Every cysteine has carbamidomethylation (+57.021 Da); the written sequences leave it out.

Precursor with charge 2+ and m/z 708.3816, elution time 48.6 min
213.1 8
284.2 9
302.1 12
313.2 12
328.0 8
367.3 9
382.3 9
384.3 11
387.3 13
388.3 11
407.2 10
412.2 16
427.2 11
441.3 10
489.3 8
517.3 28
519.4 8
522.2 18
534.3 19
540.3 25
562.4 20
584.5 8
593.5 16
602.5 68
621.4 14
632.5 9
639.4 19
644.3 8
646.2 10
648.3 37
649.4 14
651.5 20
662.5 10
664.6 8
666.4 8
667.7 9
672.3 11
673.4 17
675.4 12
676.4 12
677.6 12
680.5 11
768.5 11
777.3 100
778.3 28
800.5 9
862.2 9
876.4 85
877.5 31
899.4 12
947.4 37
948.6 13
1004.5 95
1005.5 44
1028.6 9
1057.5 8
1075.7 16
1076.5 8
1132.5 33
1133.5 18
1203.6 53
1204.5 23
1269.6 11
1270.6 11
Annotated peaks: 213.1 (b2), 284.2 (b3), 313.2 (a4), 384.3 (a5), 388.3 (y3), 412.2 (b5), 441.3 (a6), 517.3 (y4), 540.3 (b7), 602.5 (y12^2), 621.4 (b8-18), 639.4 (b8), 648.3 (y5), 649.4 (y5 iso1), 768.5 (b9), 777.3 (y6), 778.3 (y6 iso1), 876.4 (y7), 877.5 (y7 iso1), 899.4 (b10), 947.4 (y8), 948.6 (y8 iso1), 1004.5 (y9), 1005.5 (y9 iso1), 1028.6 (b11), 1057.5 (y10-18), 1075.7 (y10), 1076.5 (y10 iso1), 1132.5 (y11), 1133.5 (y11 iso1), 1203.6 (y12), 1204.5 (y12 iso1), 1269.6 (b13), 1270.6 (b13 iso1)
ID: LVAGAGAVEMELQK
Assignment confidence: 99%
PTMs: none
Precursor mass error: -0.2 ppm
Cleavages seen: 11 of 13
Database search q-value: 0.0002

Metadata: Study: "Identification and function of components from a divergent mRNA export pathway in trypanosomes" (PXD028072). Sample: Trypanosoma cruzi Dm28c. Sample details: strain: Dm28c; genotype: wild type. The peptides come from proteins digested with trypsin. The peptides were measured on LTQ Orbitrap XL ETD. The fragment scans are low resolution (about ±0.5 m/z).